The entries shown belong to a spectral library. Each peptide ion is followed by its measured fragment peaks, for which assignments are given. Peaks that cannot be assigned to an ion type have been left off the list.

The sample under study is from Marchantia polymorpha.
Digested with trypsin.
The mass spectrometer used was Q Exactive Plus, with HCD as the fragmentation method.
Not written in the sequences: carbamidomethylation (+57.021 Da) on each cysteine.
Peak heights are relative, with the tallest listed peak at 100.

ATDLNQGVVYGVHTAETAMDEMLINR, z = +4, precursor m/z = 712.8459
402.25, 100 = y3
515.33, 98 = y4
104.05, 76 = immonium M
646.37, 63 = y5
890.44, 46 = y7
289.16, 38 = y2
775.41, 33 = y6
245.08, 27 = internal-DE
102.06, 23 = immonium E
288.12, 21 = b3
175.12, 19 = y1
247.07, 18 = internal-MD
1021.48, 13 = y8
272.13, 12 = y2-NH3
376.12, 12 = internal-MDE
643.30, 11 = b6
270.11, 11 = b3-H2O
799.39, 10 = b8
870.42, 10 = b17-H2O²⁺ M+1
173.09, 10 = b2
914.45, 9 = b18²⁺
626.28, 9 = b6-NH3
782.37, 9 = b8-NH3
515.25, 9 = b5
373.21, 8 = a4
905.45, 8 = b18-H2O²⁺
869.92, 8 = b17-H2O²⁺
145.10, 7 = a2
136.08, 7 = immonium Y
898.46, 7 = b9
217.08, 7 = internal-TD
258.17, 6 = y4²⁺
401.20, 6 = b4
243.11, 6 = internal-NQ
1037.49, 6 = b20²⁺
878.93, 6 = b17²⁺
385.22, 6 = y3-NH3
217.14, 5 = internal-ML-CO
757.40, 5 = y6-H2O
700.32, 5 = b7
318.11, 5 = internal-AMD
683.30, 5 = b7-NH3
872.42, 5 = y7-H2O
873.41, 5 = y7-NH3
245.13, 4 = internal-ML
Estimated probability: 0.99

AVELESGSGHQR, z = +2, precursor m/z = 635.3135
728.34, 100 = y7
143.12, 76 = a2
857.38, 68 = y8
171.11, 66 = b2
300.16, 49 = b3
1099.51, 40 = y10
175.12, 38 = y1
970.47, 37 = y9
641.31, 33 = y6
541.25, 24 = y10-H2O²⁺
550.26, 23 = y10²⁺
485.74, 20 = y9²⁺
243.13, 18 = internal-EL
215.14, 12 = internal-EL-CO
584.29, 11 = y5
110.07, 11 = immonium H
102.06, 9 = immonium E
429.19, 9 = y8²⁺
303.18, 9 = y2
413.24, 8 = b4
201.12, 8 = internal-VE-CO
229.12, 7 = internal-VE
Estimated probability: 0.99